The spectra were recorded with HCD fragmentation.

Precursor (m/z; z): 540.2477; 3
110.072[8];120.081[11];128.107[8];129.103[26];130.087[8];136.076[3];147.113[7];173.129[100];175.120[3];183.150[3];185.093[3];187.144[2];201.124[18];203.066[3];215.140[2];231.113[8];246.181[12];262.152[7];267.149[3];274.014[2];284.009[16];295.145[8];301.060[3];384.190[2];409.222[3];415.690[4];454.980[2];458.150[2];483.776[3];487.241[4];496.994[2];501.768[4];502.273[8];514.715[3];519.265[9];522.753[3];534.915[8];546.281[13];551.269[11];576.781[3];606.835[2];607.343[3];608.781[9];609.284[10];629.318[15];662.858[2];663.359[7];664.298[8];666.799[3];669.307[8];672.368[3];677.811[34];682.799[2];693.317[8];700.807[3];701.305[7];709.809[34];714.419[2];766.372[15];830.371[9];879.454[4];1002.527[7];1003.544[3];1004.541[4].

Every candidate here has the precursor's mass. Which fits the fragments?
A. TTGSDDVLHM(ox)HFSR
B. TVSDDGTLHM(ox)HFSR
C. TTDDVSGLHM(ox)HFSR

Option: B; peptide: TVSDDGTLHM(ox)HFSR. Ion matches (b and y): 7 for A, 12 for B and 7 for C.

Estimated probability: 99%
Annotated peaks: 173.129 [a2], 709.809 [y12^2], 677.811 [y12-CH4SO^2], 201.124 [b2], 629.318 [y5-CH4SO], 766.372 [y6-CH4SO], 546.281 [y4], 551.269 [y9^2], 120.081 [imm(F)], 609.284 [y10^2 iso1], 608.781 [y10^2], 519.265 [y9-CH4SO^2], 830.371 [y6], 110.072 [imm(H)], 693.317 [y5], 262.152 [y2], 701.305 [y12-NH3^2], 415.690 [y6^2], 700.807 [y12-H2O^2], 203.066 [int(SD)], 576.781 [y10-CH4SO^2], 409.222 [y3], 175.120 [y1], 522.753 [y8^2], 215.140 [int(TL)], 187.144 [int(TL-CO)]